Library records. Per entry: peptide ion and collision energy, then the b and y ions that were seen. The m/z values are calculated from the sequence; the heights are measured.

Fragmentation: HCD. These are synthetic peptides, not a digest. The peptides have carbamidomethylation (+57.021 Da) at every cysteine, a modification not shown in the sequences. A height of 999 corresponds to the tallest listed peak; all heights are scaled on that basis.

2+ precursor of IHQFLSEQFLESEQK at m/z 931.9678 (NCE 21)
(251.150;999) (b2)
(275.171;122) (y2)
(379.209;489) (b3)
(404.214;71) (y3)
(491.246;285) (y4)
(526.277;245) (b4)
(620.289;245) (y5)
(639.361;377) (b5)
(726.393;82) (b6)
(733.373;122) (y6)
(806.896;102) (y13(2+))
(855.436;71) (b7)
(875.426;387) (y14(2+))
(880.441;163) (y7)
(983.495;112) (b8)
(1008.500;82) (y8)
(1130.563;133) (b9)
(1137.542;112) (y9)
(1224.574;428) (y10)
(1243.647;173) (b10)
(1337.658;235) (y11)
(1372.690;82) (b11)
(1484.727;336) (y12)
(1588.764;102) (b13)
(1612.785;469) (y13)

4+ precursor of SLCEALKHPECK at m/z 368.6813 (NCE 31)
(147.113;160) (y1)
(201.123;180) (b2)
(267.123;639) (y4(2+))
(307.143;549) (y2)
(328.176;30) (y8(3+))
(335.652;140) (y5(2+))
(399.700;110) (y6(2+))
(424.534;250) (y10(3+))
(436.186;160) (y3)
(456.242;100) (y7(2+))
(462.229;40) (y11(3+))
(491.761;290) (y8(2+))
(533.239;999) (y4)
(556.282;140) (y9(2+))
(636.297;140) (y10(2+))
(670.298;290) (y5)
(798.393;120) (y6)
(911.477;40) (y7)
(982.514;30) (y8)

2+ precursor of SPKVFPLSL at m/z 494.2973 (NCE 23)
(132.102;240) (y1)
(185.092;20) (b2)
(219.134;989) (y2)
(313.187;30) (b3)
(328.692;330) (b6(2+))
(332.218;20) (y3)
(385.234;120) (b7(2+))
(412.255;80) (b4)
(428.750;380) (b8(2+))
(450.781;30) (y8(2+))
(559.324;310) (b5)
(576.339;30) (y5)
(656.377;40) (b6)
(769.461;999) (b7)
(803.503;20) (y7)
(856.493;310) (b8)

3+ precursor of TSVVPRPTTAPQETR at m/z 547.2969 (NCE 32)
(175.119;30) (y1)
(189.087;140) (b2)
(276.167;90) (y2)
(288.155;80) (b3)
(315.664;100) (y5(2+))
(387.224;20) (b4)
(405.209;20) (y3)
(533.268;30) (y4)
(578.807;20) (y10(2+))
(627.333;999) (y11(2+))
(630.321;110) (y5)
(676.868;579) (y12(2+))
(701.358;10) (y6)
(726.402;759) (y13(2+))
(769.918;200) (y14(2+))
(1000.506;60) (y9)
(1010.563;20) (b10)

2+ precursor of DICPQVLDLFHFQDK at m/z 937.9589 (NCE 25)
(147.113;42) (y1)
(229.118;56) (b2)
(262.140;42) (y2)
(389.149;253) (b3)
(390.198;42) (y3)
(537.267;127) (y4)
(614.260;42) (b5)
(674.326;127) (y5)
(713.329;127) (b6)
(743.888;999) (y12(2+))
(821.394;98) (y6)
(823.903;676) (y13(2+))
(826.413;28) (b7)
(880.445;84) (y14(2+))
(934.478;98) (y7)
(941.440;14) (b8)
(1049.505;155) (y8)
(1054.524;14) (b9)
(1162.589;281) (y9)
(1201.592;14) (b10)
(1261.658;113) (y10)
(1338.651;28) (b11)
(1485.719;14) (b12)
(1486.769;605) (y12)
(1613.778;14) (b13)

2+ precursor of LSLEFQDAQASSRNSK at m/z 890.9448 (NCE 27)
(147.113;48) (y1)
(201.123;161) (b2)
(234.145;81) (y2)
(314.207;64) (b3)
(348.188;97) (y3)
(443.250;306) (b4)
(504.289;64) (y4)
(590.318;145) (b5)
(591.321;242) (y5)
(596.289;113) (y11(2+))
(669.823;644) (y12(2+))
(678.353;467) (y6)
(718.377;129) (b6)
(734.345;500) (y13(2+))
(749.390;500) (y7)
(790.887;758) (y14(2+))
(817.892;81) (b15(2+))
(833.404;274) (b7)
(834.403;709) (y15(2+))
(877.449;419) (y8)
(904.441;64) (b8)
(948.486;999) (y9)
(1032.500;64) (b9)
(1063.513;854) (y10)
(1103.537;64) (b10)
(1191.571;806) (y11)
(1338.640;725) (y12)
(1433.702;81) (b13)
(1467.682;274) (y13)
(1547.745;64) (b14)
(1580.766;32) (y14)
(1634.777;64) (b15)

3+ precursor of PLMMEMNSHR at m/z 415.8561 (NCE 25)
(175.119;360) (y1)
(200.109;70) (y3(2+))
(211.144;589) (b2)
(257.130;150) (y4(2+))
(312.178;230) (y2)
(322.650;180) (y5(2+))
(342.185;290) (b3)
(399.210;589) (y3)
(452.692;549) (y7(2+))
(473.225;210) (b4)
(513.253;849) (y4)
(518.212;999) (y8(2+))
(574.754;500) (y9(2+))
(602.268;539) (b5)
(644.293;490) (y5)
(773.336;500) (y6)
(904.376;500) (y7)

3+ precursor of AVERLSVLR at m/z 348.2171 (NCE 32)
(171.113;80) (b2)
(175.119;649) (y1)
(288.203;160) (y2)
(372.248;330) (y6(2+))
(387.271;110) (y3)
(436.769;999) (y7(2+))
(474.303;300) (y4)
(486.303;509) (y8(2+))
(587.388;310) (y5)

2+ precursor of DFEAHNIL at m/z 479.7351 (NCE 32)
(132.102;719) (y1)
(245.186;60) (y2)
(263.103;410) (b2)
(357.646;50) (b6(2+))
(392.145;60) (b3)
(496.288;260) (y4)
(567.325;190) (y5)
(600.241;410) (b5)
(696.367;300) (y6)
(714.284;999) (b6)
(827.368;170) (b7)

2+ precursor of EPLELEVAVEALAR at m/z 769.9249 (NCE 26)
(175.119;70) (y1)
(227.103;70) (b2)
(246.156;90) (y2)
(340.187;60) (b3)
(359.240;80) (y3)
(430.277;140) (y4)
(469.229;100) (b4)
(559.320;270) (y5)
(582.313;110) (b5)
(658.388;380) (y6)
(705.404;110) (y13(2+))
(711.356;70) (b6)
(729.425;999) (y7)
(810.424;50) (b7)
(828.494;789) (y8)
(881.461;40) (b8)
(957.536;909) (y9)
(980.530;40) (b9)
(1070.620;609) (y10)
(1199.663;240) (y11)
(1312.747;100) (y12)